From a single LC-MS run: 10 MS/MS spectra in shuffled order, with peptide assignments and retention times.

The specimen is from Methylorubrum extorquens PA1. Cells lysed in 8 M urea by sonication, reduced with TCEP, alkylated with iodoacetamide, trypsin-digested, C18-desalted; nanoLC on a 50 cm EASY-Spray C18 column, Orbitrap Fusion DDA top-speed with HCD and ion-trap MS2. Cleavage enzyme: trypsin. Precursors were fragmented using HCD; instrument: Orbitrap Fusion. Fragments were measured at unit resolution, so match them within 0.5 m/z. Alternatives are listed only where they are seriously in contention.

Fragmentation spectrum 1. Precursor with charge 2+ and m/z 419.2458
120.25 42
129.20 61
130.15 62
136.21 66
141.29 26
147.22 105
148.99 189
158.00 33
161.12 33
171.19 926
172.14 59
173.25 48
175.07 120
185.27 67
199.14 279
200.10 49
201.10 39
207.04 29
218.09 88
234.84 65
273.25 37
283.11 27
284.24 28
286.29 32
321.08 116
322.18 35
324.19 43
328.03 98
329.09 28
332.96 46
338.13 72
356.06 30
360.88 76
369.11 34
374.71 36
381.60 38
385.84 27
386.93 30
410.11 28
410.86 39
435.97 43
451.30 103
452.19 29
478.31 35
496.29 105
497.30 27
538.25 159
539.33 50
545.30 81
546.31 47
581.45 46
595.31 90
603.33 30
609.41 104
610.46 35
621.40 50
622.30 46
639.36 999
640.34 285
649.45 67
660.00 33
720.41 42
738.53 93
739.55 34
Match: VVTSIYR - 0.99
Labelled peaks:
| m/z | ion |
|---|---|
| 175.07 | y1+ |
| 338.13 | y2+ |
| 451.30 | y3+ |
| 538.25 | y4+ |
| 639.36 | y5+ |
| 738.53 | y6+ |
| 199.14 | b2+ |
| 321.08 | y2-NH3+ |
| 621.40 | y5-H2O+ |
| 720.41 | y6-H2O+ |
| 369.11 | b4-H2O+ |
| 171.19 | a2+ |
| 452.19 | y3+ M+1 |
| 539.33 | y4+ M+1 |
| 640.34 | y5+ M+1 |
| 739.55 | y6+ M+1 |
Eluted at 28.1 min

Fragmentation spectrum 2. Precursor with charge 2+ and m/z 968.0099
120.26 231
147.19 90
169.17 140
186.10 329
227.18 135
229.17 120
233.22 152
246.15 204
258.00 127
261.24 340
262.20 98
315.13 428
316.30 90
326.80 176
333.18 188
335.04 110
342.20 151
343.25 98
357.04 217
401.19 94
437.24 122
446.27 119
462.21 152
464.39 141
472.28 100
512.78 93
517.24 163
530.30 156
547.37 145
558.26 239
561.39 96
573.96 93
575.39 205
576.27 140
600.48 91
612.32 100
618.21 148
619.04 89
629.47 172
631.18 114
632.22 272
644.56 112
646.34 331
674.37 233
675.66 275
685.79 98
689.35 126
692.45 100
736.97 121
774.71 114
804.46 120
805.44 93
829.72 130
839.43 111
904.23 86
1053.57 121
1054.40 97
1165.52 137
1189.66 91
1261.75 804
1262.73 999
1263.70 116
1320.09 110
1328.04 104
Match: LFGQEVPEIYDGIVEVK - 0.99
Labelled peaks:
| m/z | ion |
|---|---|
| 147.19 | y1+ |
| 246.15 | y2+ |
| 644.56 | y6+ |
| 1261.75 | y11+ |
| 261.24 | b2+ |
| 446.27 | b4+ |
| 575.39 | b5+ |
| 674.37 | b6+ |
| 558.26 | b5-NH3+ |
| 233.22 | a2+ |
| 547.37 | a5+ |
| 646.34 | a6+ |
| 120.26 | imm(F) |
Eluted at 89.3 min

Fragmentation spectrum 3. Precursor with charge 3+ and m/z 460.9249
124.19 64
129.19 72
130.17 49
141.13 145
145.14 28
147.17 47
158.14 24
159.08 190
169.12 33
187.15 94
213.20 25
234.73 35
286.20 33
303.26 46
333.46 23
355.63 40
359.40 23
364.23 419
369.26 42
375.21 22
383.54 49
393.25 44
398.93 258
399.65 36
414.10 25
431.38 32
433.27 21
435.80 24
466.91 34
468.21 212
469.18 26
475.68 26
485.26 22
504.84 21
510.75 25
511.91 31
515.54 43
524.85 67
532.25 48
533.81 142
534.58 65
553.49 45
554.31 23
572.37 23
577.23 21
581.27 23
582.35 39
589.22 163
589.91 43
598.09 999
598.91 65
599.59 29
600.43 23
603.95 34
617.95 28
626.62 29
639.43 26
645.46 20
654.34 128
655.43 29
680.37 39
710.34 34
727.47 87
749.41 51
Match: GEPVRDPDRIVK - 0.99
Labelled peaks:
| m/z | ion |
|---|---|
| 147.17 | y1+ |
| 359.40 | y3+ |
| 727.47 | y6+ |
| 364.23 | y6++ |
| 598.09 | y10++ |
| 398.93 | y10+++ |
| 187.15 | b2+ |
| 654.34 | b6+ |
| 129.19 | y1-H2O+ |
| 169.12 | b2-H2O+ |
| 159.08 | a2+ |
| 589.22 | y10-H2O++ or y10-NH3++ |
| 655.43 | b6+ M+1 |
Eluted at 18.2 min

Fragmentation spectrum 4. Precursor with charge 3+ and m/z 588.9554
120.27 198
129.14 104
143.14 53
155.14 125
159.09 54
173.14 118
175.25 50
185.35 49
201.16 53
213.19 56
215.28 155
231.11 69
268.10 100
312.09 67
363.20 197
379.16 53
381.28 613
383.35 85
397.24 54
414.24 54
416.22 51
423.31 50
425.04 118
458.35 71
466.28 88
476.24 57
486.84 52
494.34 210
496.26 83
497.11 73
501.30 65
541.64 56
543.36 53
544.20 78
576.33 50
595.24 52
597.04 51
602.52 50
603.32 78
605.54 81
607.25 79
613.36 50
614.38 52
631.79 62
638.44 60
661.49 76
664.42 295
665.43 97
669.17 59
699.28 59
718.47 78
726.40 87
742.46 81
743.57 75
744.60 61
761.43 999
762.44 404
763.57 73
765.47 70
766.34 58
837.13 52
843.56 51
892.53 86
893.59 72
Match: EISIAETEMPGLMSTR - 0.99
Labelled peaks:
| m/z | ion |
|---|---|
| 175.25 | y1+ |
| 363.20 | y3+ |
| 494.34 | y4+ |
| 664.42 | y6+ |
| 761.43 | y7+ |
| 381.28 | y7++ |
| 892.53 | y8+ |
| 718.47 | y13++ |
| 476.24 | y4-H2O+ |
| 496.26 | b5-H2O+ |
| 726.40 | b7-H2O+ |
| 215.28 | a2+ |
| 665.43 | y6+ M+1 |
| 762.44 | y7+ M+1 |
Eluted at 75.5 min

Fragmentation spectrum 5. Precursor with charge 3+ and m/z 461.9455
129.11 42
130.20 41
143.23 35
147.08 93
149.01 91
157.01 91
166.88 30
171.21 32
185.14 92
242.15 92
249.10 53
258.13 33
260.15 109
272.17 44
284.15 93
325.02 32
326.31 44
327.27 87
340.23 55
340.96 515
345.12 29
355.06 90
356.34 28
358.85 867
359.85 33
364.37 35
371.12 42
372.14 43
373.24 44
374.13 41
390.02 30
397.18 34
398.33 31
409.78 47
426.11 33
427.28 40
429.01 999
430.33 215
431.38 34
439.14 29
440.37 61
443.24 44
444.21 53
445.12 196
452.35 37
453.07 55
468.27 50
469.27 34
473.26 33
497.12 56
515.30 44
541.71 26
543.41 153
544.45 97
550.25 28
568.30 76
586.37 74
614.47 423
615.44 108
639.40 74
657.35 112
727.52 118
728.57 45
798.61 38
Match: LGEASGAALALGLLK - 0.99
Labelled peaks:
| m/z | ion |
|---|---|
| 147.08 | y1+ |
| 260.15 | y2+ |
| 373.24 | y3+ |
| 430.33 | y4+ |
| 543.41 | y5+ |
| 614.47 | y6+ |
| 727.52 | y7+ |
| 364.37 | y7++ |
| 798.61 | y8+ |
| 171.21 | b2+ |
| 371.12 | b4+ |
| 515.30 | b6+ |
| 586.37 | b7+ |
| 657.35 | b8+ |
| 129.11 | y1-H2O+ |
| 242.15 | y2-H2O+ |
| 568.30 | b7-H2O+ |
| 143.23 | a2+ |
| 431.38 | y4+ M+1 |
| 615.44 | y6+ M+1 |
| 728.57 | y7+ M+1 |
Eluted at 83.1 min

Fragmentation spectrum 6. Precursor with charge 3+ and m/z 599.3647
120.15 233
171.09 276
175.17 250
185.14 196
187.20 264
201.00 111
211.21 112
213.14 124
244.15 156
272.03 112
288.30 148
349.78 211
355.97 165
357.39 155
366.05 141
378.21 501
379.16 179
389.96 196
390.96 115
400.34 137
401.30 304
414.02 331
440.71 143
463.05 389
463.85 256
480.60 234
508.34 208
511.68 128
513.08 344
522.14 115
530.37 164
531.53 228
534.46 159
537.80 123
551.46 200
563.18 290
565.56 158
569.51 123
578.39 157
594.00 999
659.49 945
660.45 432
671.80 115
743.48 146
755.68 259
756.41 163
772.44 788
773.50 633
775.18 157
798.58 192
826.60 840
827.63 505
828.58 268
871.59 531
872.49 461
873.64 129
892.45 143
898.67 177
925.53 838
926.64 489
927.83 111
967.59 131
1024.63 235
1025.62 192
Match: RPLLAFGAVVLEEIIR - 0.99
Labelled peaks:
| m/z | ion |
|---|---|
| 175.17 | y1+ |
| 288.30 | y2+ |
| 401.30 | y3+ |
| 530.37 | y4+ |
| 659.49 | y5+ |
| 772.44 | y6+ |
| 871.59 | y7+ |
| 551.46 | b5+ |
| 349.78 | b6++ |
| 378.21 | b7++ |
| 826.60 | b8+ |
| 414.02 | b8++ |
| 925.53 | b9+ |
| 1024.63 | b10+ |
| 513.08 | b10++ |
| 569.51 | b11++ |
| 534.46 | b5-NH3+ |
| 120.15 | imm(F) |
| 660.45 | y5+ M+1 |
| 827.63 | b8+ M+1 |
| 926.64 | b9+ M+1 |
| 1025.62 | b10+ M+1 |
Eluted at 103.4 min

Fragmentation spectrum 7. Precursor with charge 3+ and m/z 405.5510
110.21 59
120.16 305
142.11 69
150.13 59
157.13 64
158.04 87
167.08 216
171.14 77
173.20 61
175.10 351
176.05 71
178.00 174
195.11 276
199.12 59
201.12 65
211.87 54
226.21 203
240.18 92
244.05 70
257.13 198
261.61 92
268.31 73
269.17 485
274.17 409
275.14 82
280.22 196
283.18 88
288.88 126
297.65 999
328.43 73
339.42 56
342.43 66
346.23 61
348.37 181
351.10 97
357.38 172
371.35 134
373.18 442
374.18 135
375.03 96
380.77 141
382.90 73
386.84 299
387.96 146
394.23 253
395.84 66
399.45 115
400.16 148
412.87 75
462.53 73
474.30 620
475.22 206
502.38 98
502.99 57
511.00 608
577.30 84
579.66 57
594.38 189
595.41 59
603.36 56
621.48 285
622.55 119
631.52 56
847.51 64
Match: GHRQDFTVVR - 0.99
Labelled peaks:
| m/z | ion |
|---|---|
| 175.10 | y1+ |
| 274.17 | y2+ |
| 373.18 | y3+ |
| 474.30 | y4+ |
| 621.48 | y5+ |
| 511.00 | y8++ |
| 386.84 | y9+++ |
| 195.11 | b2+ |
| 351.10 | b3+ |
| 240.18 | b4++ |
| 594.38 | b5+ |
| 297.65 | b5++ |
| 371.35 | b6++ |
| 157.13 | y1-H2O+ |
| 257.13 | y2-NH3+ |
| 603.36 | y5-H2O+ |
| 288.88 | b5-H2O++ |
| 167.08 | a2+ |
| 110.21 | imm(H) |
| 120.16 | imm(F) |
| 374.18 | y3+ M+1 |
| 475.22 | y4+ M+1 |
| 595.41 | b5+ M+1 |
| 622.55 | y5+ M+1 |
Eluted at 14.3 min

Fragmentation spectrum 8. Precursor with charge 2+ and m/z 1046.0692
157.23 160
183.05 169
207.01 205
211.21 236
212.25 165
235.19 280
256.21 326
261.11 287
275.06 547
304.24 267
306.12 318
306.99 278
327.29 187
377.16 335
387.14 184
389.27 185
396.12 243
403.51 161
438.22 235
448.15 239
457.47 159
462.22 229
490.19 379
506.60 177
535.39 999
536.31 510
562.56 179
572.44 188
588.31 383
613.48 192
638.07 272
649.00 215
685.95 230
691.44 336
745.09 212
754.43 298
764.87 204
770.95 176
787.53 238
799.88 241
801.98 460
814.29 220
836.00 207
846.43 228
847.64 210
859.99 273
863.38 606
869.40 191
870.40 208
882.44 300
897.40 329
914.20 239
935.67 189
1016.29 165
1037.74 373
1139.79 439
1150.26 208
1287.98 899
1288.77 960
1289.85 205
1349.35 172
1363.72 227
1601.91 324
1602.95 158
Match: AYAAIANEPFPVQAIPYKK - 0.99
Labelled peaks:
| m/z | ion |
|---|---|
| 275.06 | y2+ |
| 438.22 | y3+ |
| 535.39 | y4+ |
| 1287.98 | y11+ |
| 1601.91 | y14+ |
| 235.19 | b2+ |
| 306.12 | b3+ |
| 377.16 | b4+ |
| 490.19 | b5+ |
| 787.53 | b8-NH3+ |
| 207.01 | a2+ |
| 462.22 | a5+ |
| 1602.95 | y14+ M+1 |
Eluted at 66.5 min

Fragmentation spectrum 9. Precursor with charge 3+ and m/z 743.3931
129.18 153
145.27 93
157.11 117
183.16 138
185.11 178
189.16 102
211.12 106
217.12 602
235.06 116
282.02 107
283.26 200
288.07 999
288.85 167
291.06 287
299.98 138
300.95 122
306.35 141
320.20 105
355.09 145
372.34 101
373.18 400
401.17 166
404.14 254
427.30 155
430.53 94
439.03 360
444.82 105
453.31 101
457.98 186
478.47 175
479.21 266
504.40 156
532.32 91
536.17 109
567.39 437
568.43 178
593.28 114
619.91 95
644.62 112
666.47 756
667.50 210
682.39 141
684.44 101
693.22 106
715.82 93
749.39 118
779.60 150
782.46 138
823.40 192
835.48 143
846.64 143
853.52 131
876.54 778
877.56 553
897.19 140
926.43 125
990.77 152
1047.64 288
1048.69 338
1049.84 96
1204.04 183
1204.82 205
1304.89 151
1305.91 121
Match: TDAIFYAAATGVGNPIVYLGSK - 0.99
Labelled peaks:
| m/z | ion |
|---|---|
| 291.06 | y3+ |
| 404.14 | y4+ |
| 567.39 | y5+ |
| 666.47 | y6+ |
| 779.60 | y7+ |
| 876.54 | y8+ |
| 439.03 | y8++ |
| 990.77 | y9+ |
| 1047.64 | y10+ |
| 1304.89 | y13+ |
| 217.12 | b2+ |
| 288.07 | b3+ |
| 401.17 | b4+ |
| 782.46 | b7+ |
| 853.52 | b8+ |
| 619.91 | b13++ |
| 129.18 | y1-H2O+ |
| 835.48 | b8-H2O+ |
| 189.16 | a2+ |
| 373.18 | a4+ |
| 568.43 | y5+ M+1 |
| 667.50 | y6+ M+1 |
| 877.56 | y8+ M+1 |
| 1305.91 | y13+ M+1 |
Eluted at 98.0 min

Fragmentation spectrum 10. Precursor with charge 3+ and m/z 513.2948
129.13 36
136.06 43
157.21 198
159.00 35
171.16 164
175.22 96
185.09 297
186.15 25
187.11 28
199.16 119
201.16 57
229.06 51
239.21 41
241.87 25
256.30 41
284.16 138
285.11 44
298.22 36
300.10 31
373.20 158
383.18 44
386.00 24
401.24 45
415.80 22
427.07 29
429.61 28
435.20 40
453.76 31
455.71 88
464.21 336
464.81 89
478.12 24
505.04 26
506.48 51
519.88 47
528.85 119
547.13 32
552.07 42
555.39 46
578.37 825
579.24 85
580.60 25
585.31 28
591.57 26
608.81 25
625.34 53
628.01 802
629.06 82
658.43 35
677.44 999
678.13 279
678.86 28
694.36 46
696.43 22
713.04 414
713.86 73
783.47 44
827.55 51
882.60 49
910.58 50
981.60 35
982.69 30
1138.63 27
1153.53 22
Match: LAVVVEPGREDVVR - 0.99
Labelled peaks:
| m/z | ion |
|---|---|
| 175.22 | y1+ |
| 373.20 | y3+ |
| 415.80 | y7++ |
| 464.21 | y8++ |
| 528.85 | y9++ |
| 578.37 | y10++ |
| 628.01 | y11++ |
| 677.44 | y12++ |
| 713.04 | y13++ |
| 185.09 | b2+ |
| 284.16 | b3+ |
| 157.21 | a2+ or y1-H2O+ |
| 455.71 | y8-NH3++ or y8-H2O++ |
Eluted at 45.8 min